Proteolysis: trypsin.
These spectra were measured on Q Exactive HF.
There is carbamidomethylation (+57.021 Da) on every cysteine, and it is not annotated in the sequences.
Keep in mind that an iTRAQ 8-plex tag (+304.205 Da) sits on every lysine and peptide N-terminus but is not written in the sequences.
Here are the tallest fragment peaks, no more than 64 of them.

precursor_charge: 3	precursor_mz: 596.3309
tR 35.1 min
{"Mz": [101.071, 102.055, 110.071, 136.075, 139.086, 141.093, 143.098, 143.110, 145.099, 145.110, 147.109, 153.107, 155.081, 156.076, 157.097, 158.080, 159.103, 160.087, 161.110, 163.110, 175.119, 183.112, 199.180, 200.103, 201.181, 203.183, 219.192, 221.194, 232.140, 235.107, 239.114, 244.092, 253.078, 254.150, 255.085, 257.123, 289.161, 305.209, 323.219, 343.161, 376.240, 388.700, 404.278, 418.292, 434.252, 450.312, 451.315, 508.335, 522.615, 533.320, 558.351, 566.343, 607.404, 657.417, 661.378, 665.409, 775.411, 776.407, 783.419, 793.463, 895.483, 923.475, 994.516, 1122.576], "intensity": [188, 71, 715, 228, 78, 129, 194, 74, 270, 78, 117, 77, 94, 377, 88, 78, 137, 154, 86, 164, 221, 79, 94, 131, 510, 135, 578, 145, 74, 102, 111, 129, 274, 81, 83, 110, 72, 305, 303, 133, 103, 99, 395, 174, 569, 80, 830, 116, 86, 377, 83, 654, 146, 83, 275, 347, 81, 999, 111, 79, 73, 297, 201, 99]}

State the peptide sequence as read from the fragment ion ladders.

Precursor m/z 596.3309, charge 3+, neutral mass 1785.971 Da.

We read the y series from the C-terminus, starting from water plus a proton (19.018):
y1 451.315: +432.297 = K(+304.21)
y2 566.343: +115.028 = D
y3 665.409: +99.066 = V
y4 793.463: +128.054 = Q
The last y ion falls 993.52 short of MH+, which corresponds to a stretch of undetermined residues

For the b series, read from the N-terminus and start from a proton (1.007):
b1 434.252: +433.245 = E with the terminal +304.21
b2 533.320: +99.068 = V
b3 661.378: +128.058 = Q
b4 776.407: +115.029 = D
b5 923.475: +147.068 = F
b6 994.516: +71.041 = A
b7 1122.576: +128.060 = Q
Gap between the last b ion and the whole peptide (MH+, less water): 646.39 = a stretch of undetermined residues

The match is EVQDFAQVDK (calculated mass 1785.972 Da).

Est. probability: 99%
What each peak is: 101.071 [Imm-Q]; 102.055 [Imm-E]; 305.209 [whole tag]; 343.161 [internal VQD]; 434.252 [b1]; 451.315 [y1]; 533.320 [b2]; 566.343 [y2]; 661.378 [b3]; 665.409 [y3]; 776.407 [b4]; 793.463 [y4]; 895.483 [a5]; 923.475 [b5]; 994.516 [b6]; 1122.576 [b7]